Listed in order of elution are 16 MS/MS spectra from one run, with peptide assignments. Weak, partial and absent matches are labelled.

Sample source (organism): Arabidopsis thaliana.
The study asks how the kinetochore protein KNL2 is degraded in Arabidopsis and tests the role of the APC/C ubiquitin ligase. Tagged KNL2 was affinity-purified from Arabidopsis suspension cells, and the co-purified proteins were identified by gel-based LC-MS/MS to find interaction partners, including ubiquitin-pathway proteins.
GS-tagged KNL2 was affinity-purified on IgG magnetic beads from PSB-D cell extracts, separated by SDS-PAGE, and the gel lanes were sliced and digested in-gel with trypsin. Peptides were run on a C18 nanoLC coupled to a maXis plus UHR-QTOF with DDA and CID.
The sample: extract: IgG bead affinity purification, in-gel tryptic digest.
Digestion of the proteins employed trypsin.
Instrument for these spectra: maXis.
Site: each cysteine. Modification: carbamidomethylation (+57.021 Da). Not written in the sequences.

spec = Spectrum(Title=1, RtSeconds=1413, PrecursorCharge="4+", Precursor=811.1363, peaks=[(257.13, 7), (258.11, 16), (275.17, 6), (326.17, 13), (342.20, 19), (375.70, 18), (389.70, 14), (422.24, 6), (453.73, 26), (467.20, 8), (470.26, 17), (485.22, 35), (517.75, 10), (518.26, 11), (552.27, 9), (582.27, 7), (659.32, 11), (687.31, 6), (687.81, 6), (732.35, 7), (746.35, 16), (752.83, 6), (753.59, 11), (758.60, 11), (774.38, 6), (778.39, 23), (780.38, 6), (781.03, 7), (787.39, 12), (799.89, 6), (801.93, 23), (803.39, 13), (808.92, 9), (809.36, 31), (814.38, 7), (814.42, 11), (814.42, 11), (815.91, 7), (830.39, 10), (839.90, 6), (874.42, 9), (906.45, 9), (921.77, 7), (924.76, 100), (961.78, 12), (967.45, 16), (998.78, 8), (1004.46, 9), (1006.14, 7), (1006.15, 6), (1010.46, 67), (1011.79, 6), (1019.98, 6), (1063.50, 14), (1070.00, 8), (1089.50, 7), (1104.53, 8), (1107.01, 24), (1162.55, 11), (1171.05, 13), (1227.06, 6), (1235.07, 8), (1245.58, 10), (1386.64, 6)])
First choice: LVEQPGEPAKEDEDEESKKPASDEISEQK
Match confidence: 0.60
Also possible: another sequence or form (prob. 0.40)
Peak identities: y2 = 275.17; b3 = 342.20; b4 = 470.26; y10++ = 552.27; y22+++ = 830.39; y25+++ = 924.76; y26+++ = 967.45; y27+++ = 1010.46; b19++ = 1070.00; y25++ = 1386.64

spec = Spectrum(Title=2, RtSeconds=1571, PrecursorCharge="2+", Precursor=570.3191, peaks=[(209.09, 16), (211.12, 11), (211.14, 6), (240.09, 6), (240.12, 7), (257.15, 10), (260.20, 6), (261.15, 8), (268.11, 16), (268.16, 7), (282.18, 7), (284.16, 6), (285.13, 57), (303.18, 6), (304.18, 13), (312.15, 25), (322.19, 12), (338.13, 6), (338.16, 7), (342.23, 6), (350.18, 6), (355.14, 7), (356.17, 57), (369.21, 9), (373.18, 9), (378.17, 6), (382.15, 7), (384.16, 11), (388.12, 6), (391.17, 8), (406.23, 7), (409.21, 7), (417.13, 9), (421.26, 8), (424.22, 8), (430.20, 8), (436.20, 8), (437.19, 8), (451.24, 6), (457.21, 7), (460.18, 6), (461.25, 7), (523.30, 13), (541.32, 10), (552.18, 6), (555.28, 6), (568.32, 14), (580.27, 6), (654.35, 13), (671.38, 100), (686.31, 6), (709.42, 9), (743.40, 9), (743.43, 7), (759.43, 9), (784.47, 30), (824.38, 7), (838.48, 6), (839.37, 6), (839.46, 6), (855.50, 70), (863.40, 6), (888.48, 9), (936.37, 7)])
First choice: FHALPLASQR
Match confidence: 0.99
Also possible: n/a
Peak identities: internal-LP = 211.14; internal-ALP = 282.18; b2 = 285.13; y2 = 303.18; internal-HAL = 322.19; b3-H2O = 338.16; b3 = 356.17; internal-PLAS = 369.21; b4-H2O = 451.24; y4 = 461.25; y6-NH3 = 654.35; y6 = 671.38; y7 = 784.47; y8-NH3 = 838.48; y8 = 855.50

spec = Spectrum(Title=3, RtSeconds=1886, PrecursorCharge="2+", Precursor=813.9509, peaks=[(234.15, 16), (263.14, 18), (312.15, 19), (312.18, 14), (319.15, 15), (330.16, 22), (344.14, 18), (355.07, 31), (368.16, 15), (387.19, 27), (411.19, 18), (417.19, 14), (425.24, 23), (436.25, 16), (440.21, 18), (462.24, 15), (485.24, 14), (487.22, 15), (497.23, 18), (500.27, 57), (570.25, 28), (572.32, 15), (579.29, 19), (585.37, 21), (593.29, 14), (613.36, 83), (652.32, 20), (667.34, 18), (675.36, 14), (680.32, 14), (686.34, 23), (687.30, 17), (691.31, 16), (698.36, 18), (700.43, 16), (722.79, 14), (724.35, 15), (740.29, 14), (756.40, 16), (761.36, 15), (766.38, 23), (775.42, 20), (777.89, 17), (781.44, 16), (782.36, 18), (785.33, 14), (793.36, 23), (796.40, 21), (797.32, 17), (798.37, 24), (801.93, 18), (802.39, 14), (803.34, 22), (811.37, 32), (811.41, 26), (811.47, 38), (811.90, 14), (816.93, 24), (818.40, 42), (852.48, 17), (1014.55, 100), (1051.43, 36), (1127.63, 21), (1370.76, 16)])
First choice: KEEILPAAPVTTETK
Match confidence: 0.90
Also possible: n/a
Peak identities: b3 = 387.19; b4 = 500.27; y5 = 579.29; b5 = 613.36; y7 = 775.42; b7 = 781.44; b8 = 852.48; y10 = 1014.55; y11 = 1127.63

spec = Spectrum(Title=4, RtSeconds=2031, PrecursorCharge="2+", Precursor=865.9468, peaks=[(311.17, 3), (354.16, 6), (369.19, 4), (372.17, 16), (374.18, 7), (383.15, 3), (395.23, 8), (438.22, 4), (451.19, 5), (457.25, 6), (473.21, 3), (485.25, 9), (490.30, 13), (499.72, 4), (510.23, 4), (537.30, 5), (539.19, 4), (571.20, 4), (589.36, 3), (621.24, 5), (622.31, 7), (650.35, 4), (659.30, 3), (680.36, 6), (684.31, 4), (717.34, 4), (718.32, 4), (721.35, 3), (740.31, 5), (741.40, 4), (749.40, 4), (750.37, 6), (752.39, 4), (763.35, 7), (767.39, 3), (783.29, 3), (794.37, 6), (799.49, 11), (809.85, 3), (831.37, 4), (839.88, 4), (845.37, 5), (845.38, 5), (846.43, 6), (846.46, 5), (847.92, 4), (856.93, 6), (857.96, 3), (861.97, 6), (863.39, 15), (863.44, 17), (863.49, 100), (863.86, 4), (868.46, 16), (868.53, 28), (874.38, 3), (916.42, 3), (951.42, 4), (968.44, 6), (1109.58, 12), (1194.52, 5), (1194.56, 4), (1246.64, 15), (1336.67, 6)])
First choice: AYHIHQTLSLGDTFK
Match confidence: 0.98
Also possible: n/a
Peak identities: b3-H2O = 354.16; b3 = 372.17; y3 = 395.23; a4 = 457.25; b4 = 485.25; b5 = 622.31; y6 = 680.36; b6 = 750.37; y7 = 767.39; p-H2O++ = 856.93; y10 = 1109.58; y11 = 1246.64; b12 = 1336.67

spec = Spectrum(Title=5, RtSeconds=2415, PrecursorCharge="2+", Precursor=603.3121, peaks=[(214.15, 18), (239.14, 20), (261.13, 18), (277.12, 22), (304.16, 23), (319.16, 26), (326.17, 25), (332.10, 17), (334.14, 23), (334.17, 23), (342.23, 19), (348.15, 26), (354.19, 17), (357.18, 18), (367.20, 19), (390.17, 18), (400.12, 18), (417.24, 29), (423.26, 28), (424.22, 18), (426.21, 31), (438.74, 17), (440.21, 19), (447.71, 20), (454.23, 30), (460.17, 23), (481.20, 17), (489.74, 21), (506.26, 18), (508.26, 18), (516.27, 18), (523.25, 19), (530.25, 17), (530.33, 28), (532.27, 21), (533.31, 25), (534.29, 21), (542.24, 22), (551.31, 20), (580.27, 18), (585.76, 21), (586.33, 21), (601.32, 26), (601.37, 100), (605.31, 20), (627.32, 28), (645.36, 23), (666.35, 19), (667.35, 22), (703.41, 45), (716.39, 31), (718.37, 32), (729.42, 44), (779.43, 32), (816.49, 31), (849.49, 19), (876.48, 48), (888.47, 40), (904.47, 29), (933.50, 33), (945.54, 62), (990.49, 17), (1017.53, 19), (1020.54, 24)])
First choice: ANSGPLDQYLK
Match confidence: 0.99
Also possible: n/a
Peak identities: y3 = 423.26; y7++ = 438.74; b6-NH3 = 523.25; y4-H2O = 533.31; y4-NH3 = 534.29; y4 = 551.31; y5 = 666.35; y6 = 779.43; y7 = 876.48; y8 = 933.50; y9 = 1020.54

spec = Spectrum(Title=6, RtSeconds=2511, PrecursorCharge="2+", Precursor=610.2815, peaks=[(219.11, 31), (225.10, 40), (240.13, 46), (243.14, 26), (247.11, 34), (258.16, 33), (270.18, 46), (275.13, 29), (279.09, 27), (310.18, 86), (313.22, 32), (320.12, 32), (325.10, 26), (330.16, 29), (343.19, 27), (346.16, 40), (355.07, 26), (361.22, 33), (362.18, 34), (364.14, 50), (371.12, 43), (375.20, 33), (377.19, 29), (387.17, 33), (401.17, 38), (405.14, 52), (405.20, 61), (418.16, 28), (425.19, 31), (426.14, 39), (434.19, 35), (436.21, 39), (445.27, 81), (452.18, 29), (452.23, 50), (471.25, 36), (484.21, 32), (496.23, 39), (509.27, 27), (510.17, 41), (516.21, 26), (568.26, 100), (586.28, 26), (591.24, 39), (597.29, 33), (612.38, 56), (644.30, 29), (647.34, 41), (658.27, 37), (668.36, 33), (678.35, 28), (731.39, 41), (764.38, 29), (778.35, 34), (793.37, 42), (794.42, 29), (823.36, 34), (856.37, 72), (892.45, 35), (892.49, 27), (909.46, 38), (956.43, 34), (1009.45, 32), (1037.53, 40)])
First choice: M(+15.99)YDLIEEYK
Match confidence: 0.90
Also possible: n/a
Peak identities: b2-CH4SO = 247.11; y2 = 310.18; b3 = 426.14; y4 = 568.26; y6 = 794.42; y7 = 909.46; b8-CH4SO = 1009.45

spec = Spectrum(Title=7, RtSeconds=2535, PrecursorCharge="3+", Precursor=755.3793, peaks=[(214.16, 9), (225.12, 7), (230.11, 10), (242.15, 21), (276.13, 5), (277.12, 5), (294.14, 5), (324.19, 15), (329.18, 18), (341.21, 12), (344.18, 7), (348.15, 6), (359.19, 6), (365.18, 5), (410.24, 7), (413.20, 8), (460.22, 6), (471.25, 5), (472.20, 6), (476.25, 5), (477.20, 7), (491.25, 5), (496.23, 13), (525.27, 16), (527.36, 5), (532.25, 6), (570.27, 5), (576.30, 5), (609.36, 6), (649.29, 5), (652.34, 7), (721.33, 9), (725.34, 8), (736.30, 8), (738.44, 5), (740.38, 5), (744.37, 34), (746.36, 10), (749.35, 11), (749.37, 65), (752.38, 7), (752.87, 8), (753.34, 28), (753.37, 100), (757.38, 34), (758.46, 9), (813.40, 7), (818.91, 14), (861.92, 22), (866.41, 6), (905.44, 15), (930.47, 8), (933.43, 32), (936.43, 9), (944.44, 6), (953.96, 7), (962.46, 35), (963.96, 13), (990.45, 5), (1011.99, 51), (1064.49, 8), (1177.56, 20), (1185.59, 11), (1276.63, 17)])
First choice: QLVNSSFADLQKPQM(+15.99)ELDGK
Match confidence: 0.90
Also possible: n/a
Peak identities: a2 = 214.16; b2-NH3 = 225.12; b2 = 242.15; b3-NH3 = 324.19; b3 = 341.21; b5-NH3 = 525.27; p-H2O+++ = 749.37; y15++ = 861.92; y16++ = 905.44; y8 = 933.43; b9-H2O = 944.44; y17-NH3++ = 953.96; b9 = 962.46; y18++ = 1011.99; b11-H2O = 1185.59

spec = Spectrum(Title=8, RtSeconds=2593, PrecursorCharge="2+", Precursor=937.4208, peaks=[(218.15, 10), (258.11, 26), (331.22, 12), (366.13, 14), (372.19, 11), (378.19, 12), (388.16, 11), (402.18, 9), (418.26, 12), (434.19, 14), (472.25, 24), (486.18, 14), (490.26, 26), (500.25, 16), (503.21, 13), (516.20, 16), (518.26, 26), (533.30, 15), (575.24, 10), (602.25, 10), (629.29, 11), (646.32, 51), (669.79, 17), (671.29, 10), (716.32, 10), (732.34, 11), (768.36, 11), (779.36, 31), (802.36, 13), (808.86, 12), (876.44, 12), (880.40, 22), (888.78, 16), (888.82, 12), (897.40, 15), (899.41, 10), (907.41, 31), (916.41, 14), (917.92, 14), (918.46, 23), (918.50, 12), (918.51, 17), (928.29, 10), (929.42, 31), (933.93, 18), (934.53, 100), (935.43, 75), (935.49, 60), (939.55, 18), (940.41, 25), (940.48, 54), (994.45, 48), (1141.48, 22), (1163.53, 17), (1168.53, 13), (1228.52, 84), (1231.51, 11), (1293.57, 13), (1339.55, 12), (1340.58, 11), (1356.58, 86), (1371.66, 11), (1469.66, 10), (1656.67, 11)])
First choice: AGEFLQSM(+15.99)SQDMDSIAK
Match confidence: 0.99
Also possible: n/a
Peak identities: y2 = 218.15; b3 = 258.11; y4 = 418.26; a5 = 490.26; b5-H2O = 500.25; b5 = 518.26; y5 = 533.30; b6-NH3 = 629.29; b6 = 646.32; y12-H2O++ = 669.79; b7-NH3 = 716.32; y7 = 779.36; y14++ = 808.86; b8 = 880.40; y8 = 907.41; y9 = 994.45; y10 = 1141.48; y11 = 1228.52; y12-NH3 = 1339.55; y12 = 1356.58; y13 = 1469.66; b15 = 1656.67

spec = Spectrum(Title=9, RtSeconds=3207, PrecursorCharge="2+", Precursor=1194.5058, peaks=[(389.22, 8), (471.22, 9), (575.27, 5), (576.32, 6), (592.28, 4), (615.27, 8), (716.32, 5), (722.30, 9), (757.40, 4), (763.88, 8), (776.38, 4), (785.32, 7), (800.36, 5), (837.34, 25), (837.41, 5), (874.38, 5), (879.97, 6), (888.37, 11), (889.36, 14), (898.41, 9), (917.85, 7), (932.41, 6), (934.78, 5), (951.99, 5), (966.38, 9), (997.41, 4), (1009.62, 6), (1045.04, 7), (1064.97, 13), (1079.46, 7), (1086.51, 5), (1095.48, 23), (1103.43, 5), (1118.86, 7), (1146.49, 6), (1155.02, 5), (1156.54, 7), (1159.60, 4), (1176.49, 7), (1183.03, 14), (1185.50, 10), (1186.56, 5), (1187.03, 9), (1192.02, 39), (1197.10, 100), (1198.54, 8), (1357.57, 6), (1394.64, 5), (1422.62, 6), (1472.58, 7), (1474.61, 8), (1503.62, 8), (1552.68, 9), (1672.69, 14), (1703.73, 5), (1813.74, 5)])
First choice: SFASAEEEDLADSVSECVEGEK
Match confidence: 0.60
Also possible: NEEELTSLDDYIENM(+15.99)GENQK as its M+1 isotope (prob. 0.15); another sequence or form (prob. 0.25)
Different peptides fit this precursor.
Peak identities, assuming the first: b7 = 722.30; y16-H2O++ = 889.36; b9 = 966.38; b10 = 1079.46; p-H2O++ = 1185.50; y13 = 1422.62

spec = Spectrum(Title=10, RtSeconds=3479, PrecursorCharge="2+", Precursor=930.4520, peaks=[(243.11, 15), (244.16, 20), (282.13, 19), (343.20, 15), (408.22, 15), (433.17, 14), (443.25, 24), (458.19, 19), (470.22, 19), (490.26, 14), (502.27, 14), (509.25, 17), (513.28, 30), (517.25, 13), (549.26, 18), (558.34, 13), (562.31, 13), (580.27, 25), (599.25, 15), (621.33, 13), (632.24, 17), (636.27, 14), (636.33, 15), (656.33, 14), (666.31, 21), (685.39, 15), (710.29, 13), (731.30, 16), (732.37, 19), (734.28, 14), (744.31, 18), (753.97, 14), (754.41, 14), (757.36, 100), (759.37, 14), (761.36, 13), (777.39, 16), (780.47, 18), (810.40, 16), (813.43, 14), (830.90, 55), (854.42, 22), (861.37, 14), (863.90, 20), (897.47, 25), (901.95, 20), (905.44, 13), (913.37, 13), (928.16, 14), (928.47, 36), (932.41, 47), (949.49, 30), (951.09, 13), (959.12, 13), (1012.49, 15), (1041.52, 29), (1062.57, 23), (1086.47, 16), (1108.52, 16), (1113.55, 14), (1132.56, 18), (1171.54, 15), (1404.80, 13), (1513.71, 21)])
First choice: NQMEEVINFLETQHK
Match confidence: 0.90
Also possible: n/a
Peak identities: b2 = 243.11; y4 = 513.28; b5 = 632.24; b6 = 731.30

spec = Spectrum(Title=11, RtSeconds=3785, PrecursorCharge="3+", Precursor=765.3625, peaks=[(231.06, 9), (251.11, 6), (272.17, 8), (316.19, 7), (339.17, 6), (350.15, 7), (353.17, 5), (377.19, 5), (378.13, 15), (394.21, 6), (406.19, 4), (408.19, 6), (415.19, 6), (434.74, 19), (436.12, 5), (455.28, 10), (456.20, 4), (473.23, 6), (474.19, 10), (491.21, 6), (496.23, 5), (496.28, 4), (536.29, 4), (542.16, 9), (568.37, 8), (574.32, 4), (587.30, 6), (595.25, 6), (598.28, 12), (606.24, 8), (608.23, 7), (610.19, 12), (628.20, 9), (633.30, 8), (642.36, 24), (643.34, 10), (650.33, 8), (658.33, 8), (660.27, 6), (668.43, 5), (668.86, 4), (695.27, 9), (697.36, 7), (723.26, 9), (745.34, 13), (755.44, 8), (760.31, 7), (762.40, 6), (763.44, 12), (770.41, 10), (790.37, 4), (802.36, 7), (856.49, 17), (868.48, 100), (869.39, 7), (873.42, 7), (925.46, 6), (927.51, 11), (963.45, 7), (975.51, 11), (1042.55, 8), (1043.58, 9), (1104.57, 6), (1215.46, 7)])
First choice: DYM(+15.99)DSIGDSVDLVPIAAFHGR
Match confidence: 0.60
Also possible: another sequence or form (prob. 0.40)
Peak identities: a2 = 251.11; y8++ = 434.74; y5 = 587.30; b5-H2O = 610.19; b5 = 628.20; y6 = 658.33; b6-H2O = 723.26; y8 = 868.48

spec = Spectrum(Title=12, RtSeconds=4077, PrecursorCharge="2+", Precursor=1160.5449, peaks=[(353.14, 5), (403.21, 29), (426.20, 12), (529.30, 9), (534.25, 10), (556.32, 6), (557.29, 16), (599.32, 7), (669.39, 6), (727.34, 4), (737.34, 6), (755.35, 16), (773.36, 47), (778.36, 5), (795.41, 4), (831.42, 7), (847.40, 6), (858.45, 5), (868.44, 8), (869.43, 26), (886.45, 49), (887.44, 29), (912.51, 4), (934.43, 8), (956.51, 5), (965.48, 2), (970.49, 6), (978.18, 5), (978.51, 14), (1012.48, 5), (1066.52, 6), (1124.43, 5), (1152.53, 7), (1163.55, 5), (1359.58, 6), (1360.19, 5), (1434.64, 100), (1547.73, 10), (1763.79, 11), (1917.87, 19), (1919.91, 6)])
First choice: NISELSEIPDEDFPSIMPMR
Match confidence: 0.90
Also possible: n/a
Peak identities: y3 = 403.21; b4-H2O = 426.20; a5 = 529.30; y4 = 534.25; b5 = 557.29; b7-H2O = 755.35; b7 = 773.36; y7 = 831.42; a8 = 858.45; b8-H2O = 868.44; b8-NH3 = 869.43; b8 = 886.45; b9-H2O = 965.48; y12 = 1434.64; y13 = 1547.73; y15 = 1763.79; b17 = 1917.87

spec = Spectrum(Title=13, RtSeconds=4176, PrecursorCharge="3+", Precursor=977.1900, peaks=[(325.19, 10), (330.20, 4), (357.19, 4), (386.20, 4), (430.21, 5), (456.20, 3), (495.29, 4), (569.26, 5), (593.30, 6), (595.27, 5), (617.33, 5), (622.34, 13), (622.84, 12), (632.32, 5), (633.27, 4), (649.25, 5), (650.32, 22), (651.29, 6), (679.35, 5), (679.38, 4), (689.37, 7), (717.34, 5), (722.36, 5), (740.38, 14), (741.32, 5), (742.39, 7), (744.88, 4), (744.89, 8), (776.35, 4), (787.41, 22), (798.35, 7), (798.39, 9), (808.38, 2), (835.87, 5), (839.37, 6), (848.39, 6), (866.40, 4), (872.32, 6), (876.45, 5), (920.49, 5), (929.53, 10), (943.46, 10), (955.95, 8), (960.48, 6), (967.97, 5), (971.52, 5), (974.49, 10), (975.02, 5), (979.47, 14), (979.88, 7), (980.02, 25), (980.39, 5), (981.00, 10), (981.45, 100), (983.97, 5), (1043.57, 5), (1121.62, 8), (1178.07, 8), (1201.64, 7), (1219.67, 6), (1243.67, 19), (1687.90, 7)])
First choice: LQDIFAQLGSQSTIALPQVAVVGSQSSGK
Match confidence: 0.90
Also possible: n/a
Peak identities: b3 = 357.19; y6 = 593.30; b5 = 617.33; y13++ = 622.34; y7-H2O = 632.32; y7-NH3 = 633.27; y7 = 650.32; y19-NH3++ = 920.49; b8 = 929.53; p-NH3+++ = 971.52; y23++ = 1121.62; b11 = 1201.64; y13 = 1243.67

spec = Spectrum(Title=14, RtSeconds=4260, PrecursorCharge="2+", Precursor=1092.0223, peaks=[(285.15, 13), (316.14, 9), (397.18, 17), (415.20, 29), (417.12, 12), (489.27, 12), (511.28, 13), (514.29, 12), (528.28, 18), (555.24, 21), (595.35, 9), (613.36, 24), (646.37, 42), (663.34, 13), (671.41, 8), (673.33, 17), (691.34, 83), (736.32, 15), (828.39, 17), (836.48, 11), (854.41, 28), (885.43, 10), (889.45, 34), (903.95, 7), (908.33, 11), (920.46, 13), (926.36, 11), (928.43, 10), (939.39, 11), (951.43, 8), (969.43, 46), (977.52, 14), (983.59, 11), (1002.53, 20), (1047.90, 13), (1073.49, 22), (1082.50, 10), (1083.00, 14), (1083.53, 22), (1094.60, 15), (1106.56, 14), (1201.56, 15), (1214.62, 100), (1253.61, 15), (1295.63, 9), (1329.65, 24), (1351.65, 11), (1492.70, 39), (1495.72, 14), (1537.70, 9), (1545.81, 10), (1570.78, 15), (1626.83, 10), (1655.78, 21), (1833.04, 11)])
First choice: EWVLYYDPDIGGEPLNFR
Match confidence: 0.90
Also possible: n/a
Peak identities: b3-H2O = 397.18; b3 = 415.20; b4 = 528.28; internal-LYYD = 555.24; y5 = 646.37; b5-H2O = 673.33; b5 = 691.34; y14++ = 828.39; b6 = 854.41; y8 = 889.45; b7-H2O = 951.43; b7 = 969.43; y9 = 1002.53; p-NH3++ = 1083.53; y11 = 1214.62; y12 = 1329.65; y13 = 1492.70; b13 = 1537.70; y14 = 1655.78

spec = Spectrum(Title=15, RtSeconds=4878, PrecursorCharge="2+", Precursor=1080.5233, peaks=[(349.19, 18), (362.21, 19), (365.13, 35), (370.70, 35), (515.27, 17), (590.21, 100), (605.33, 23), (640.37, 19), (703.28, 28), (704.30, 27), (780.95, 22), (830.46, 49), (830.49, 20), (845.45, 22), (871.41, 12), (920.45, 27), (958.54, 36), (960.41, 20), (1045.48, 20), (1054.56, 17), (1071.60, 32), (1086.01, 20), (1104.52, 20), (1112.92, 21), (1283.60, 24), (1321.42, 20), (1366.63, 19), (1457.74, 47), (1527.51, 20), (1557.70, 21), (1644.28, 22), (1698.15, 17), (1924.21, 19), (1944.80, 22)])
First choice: (+42.01)-MESEAIQEELQNLDVELK
Match confidence: 0.90
Also possible: n/a
Peak identities: b5 = 590.21; b6 = 703.28; y7 = 830.46; y8 = 958.54; b8 = 960.41; y9-NH3 = 1054.56; y9 = 1071.60; y12 = 1457.74; b13 = 1557.70

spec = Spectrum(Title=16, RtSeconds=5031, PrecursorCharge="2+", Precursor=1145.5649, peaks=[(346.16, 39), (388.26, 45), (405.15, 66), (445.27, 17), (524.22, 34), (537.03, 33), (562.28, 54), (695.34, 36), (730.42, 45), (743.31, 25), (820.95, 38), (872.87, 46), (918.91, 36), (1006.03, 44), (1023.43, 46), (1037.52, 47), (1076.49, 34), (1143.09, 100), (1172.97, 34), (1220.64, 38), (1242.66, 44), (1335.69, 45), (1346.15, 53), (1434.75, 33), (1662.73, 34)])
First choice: GYEVLYMVDAIDEYAIGQLK
Match confidence: 0.90
Also possible: n/a
Peak identities: y3 = 388.26; y4 = 445.27; b5 = 562.28; y11 = 1220.64; y12 = 1335.69; y13 = 1434.75